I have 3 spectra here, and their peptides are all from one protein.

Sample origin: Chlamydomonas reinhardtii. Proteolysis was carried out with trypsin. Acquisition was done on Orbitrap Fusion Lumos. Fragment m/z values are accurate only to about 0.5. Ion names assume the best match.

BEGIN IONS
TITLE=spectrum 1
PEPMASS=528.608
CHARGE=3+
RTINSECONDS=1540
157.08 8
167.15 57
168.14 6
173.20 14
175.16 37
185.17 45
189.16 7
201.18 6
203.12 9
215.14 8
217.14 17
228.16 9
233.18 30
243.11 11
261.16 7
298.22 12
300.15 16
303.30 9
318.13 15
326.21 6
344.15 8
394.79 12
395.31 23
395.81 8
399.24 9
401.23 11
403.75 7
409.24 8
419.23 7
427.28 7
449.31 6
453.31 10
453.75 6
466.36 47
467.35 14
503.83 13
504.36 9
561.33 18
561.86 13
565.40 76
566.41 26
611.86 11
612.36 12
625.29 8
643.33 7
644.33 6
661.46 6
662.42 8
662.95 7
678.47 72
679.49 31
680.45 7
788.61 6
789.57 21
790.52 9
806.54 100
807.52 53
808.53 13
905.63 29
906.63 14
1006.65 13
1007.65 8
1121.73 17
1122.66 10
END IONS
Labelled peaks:
m/z 175.16: y1 +R
m/z 303.30: y2 +K
m/z 466.36: y3 +Y
m/z 565.40: y4 +V
m/z 678.47: y5 +I
m/z 806.54: y6 +Q
m/z 403.75: y6++
m/z 905.63: y7 +V
m/z 453.31: y7++
m/z 1006.65: y8 +T
m/z 503.83: y8++
m/z 1121.73: y9 +D
m/z 561.33: y9++
m/z 611.86: y10++ +T
m/z 662.42: y11++ +T
m/z 261.16: b2 +EM
m/z 157.08: y1-H2O
m/z 449.31: y3-NH3
m/z 661.46: y5-NH3
m/z 243.11: b2-H2O
m/z 344.15: b3-H2O
m/z 233.18: a2
m/z 467.35: y3 isotope
m/z 566.41: y4 isotope
m/z 679.49: y5 isotope
m/z 807.52: y6 isotope
m/z 906.63: y7 isotope
m/z 1007.65: y8 isotope
m/z 1122.66: y9 isotope
Putative peptide: EMTTDTVQIVYKR [secure, 99%]

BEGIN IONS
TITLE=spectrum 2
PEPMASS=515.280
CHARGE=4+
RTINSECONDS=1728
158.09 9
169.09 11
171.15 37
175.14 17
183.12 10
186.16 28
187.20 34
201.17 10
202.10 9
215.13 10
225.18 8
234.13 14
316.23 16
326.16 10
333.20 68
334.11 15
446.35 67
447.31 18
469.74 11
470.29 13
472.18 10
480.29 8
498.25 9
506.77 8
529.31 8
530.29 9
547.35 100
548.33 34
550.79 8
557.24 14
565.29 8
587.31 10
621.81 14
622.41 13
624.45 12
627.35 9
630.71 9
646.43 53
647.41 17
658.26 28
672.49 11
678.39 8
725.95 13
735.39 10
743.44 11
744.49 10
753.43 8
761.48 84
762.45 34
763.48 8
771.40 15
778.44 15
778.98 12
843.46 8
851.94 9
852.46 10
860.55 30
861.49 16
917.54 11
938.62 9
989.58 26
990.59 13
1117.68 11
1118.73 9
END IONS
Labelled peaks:
m/z 175.14: y1 +R
m/z 333.20: y3 +SA
m/z 446.35: y4 +L
m/z 547.35: y5 +T
m/z 646.43: y6 +V
m/z 761.48: y7 +D
m/z 860.55: y8 +V
m/z 989.58: y9 +E
m/z 1117.68: y10 +K
m/z 778.44: y14++
m/z 851.94: y15++ +F
m/z 171.15: b2 +AV
m/z 158.09: y1-NH3
m/z 316.23: y3-NH3
m/z 529.31: y5-H2O
m/z 530.29: y5-NH3
m/z 743.44: y7-H2O
m/z 447.31: y4 isotope
m/z 548.33: y5 isotope
m/z 647.41: y6 isotope
m/z 762.45: y7 isotope
m/z 861.49: y8 isotope
m/z 990.59: y9 isotope
m/z 1118.73: y10 isotope
Putative peptide: AVANFSHTLKEVDVTLSAR [secure, 99%]

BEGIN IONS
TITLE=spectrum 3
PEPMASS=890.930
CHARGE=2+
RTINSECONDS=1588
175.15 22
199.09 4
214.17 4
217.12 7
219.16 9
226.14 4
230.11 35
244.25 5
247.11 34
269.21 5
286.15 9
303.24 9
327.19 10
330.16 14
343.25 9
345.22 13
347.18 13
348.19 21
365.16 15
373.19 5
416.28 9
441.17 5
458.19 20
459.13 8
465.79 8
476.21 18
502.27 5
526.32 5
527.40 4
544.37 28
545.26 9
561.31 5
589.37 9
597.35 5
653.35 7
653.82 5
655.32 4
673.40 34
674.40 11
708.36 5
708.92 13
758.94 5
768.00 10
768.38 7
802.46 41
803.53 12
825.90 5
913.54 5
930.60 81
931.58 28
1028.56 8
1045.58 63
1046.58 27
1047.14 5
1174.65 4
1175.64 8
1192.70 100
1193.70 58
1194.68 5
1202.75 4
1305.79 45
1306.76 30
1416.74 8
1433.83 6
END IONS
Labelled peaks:
m/z 175.15: y1 +R
m/z 303.24: y2 +Q
m/z 416.28: y3 +L
m/z 544.37: y4 +Q
m/z 673.40: y5 +E
m/z 802.46: y6 +E
m/z 930.60: y7 +K
m/z 465.79: y7++
m/z 1045.58: y8 +D
m/z 1192.70: y9 +F
m/z 1305.79: y10 +L
m/z 653.35: y10++
m/z 1433.83: y11 +Q
m/z 768.00: y12++ +T
m/z 247.11: b2 +MD
m/z 348.19: b3 +T
m/z 476.21: b4 +Q
m/z 589.37: b5 +L
m/z 286.15: y2-NH3
m/z 526.32: y4-H2O
m/z 655.32: y5-H2O
m/z 913.54: y7-NH3
m/z 1028.56: y8-NH3
m/z 1174.65: y9-H2O
m/z 1175.64: y9-NH3
m/z 1416.74: y11-NH3
m/z 758.94: y12-H2O++
m/z 330.16: b3-H2O
m/z 458.19: b4-H2O
m/z 219.16: a2
m/z 561.31: a5
m/z 708.36: a6
m/z 545.26: y4 isotope
m/z 674.40: y5 isotope
m/z 803.53: y6 isotope
m/z 931.58: y7 isotope
m/z 1046.58: y8 isotope
m/z 1193.70: y9 isotope
m/z 1306.76: y10 isotope
Putative peptide: MDTQLFDKEEQLQR [secure, 99%]

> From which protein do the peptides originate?
Sigma 54 modulation/S30EA ribosomal protein C-terminal domain-containing protein (CHLRE_05g237450v5, A0A2K3DSW0).

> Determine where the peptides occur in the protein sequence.
AVANFSHTLKEVDVTLSAR (96-114), MDTQLFDKEEQLQR (201-214), EMTTDTVQIVYKR (259-271).

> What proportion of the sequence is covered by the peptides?
Together they cover 46 out of 285 residues (16%).